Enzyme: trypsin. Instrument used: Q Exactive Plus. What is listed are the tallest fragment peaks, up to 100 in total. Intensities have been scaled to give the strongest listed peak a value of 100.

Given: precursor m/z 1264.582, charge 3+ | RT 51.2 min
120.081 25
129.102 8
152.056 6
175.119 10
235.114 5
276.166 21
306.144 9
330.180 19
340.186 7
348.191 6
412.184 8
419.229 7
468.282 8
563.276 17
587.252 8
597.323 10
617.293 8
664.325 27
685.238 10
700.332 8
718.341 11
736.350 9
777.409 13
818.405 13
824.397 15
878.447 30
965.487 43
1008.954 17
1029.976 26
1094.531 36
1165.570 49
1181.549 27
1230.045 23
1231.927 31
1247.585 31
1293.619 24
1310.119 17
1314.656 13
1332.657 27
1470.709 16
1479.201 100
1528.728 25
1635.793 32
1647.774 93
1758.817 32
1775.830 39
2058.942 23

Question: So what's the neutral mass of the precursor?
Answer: 3790.724 Da; that is (m/z − 1.00728) times 3.

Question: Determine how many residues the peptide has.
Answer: A total of 34 residues.

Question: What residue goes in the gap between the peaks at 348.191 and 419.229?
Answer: A difference of 71.038 is observed; it matches alanine (A), residue mass 71.037.

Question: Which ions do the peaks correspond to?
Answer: y(1) at 175.119 | y(2) at 276.166 | y(5) at 563.276 | y(6) at 664.325 | y(7) at 777.409 | y(8) at 878.447 | y(9) at 965.487 | y(10) at 1094.531 | y(11) at 1165.570 | y(12) at 1293.619 | y(15) at 1647.774 | y(15)++ at 824.397 | y(16) at 1775.830 | y(19) at 2058.942 | y(19)++ at 1029.976 | b(3) at 348.191 | b(4) at 419.229 | b(7) at 736.350 | b(12) at 1332.657 | b(18)++ at 1008.954 | y(22)-H3PO4++ at 1181.549 | y(24)-H3PO4++ at 1310.119 | b(3)-H2O at 330.180 | b(6)-H2O at 617.293 | b(7)-H2O at 718.341 | b(12)-H2O at 1314.656 | b(15)-H3PO4 at 1635.793 | b(15)-H3PO4++ at 818.405 | precursor-H3PO4+++ at 1231.927 | int. SFA at 306.144 | int. PLE at 340.186 | int. PADQ at 412.184 | int. PLEK at 468.282 | int. PLEKE at 597.323 | int. PHS[+79.9663]PAD at 685.238 | immonium F at 120.081

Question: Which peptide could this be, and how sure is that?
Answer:
  LSFASETPLEKEPHS[+79.9663]PADQPEQQAESTLTSAETR [secure, 99%]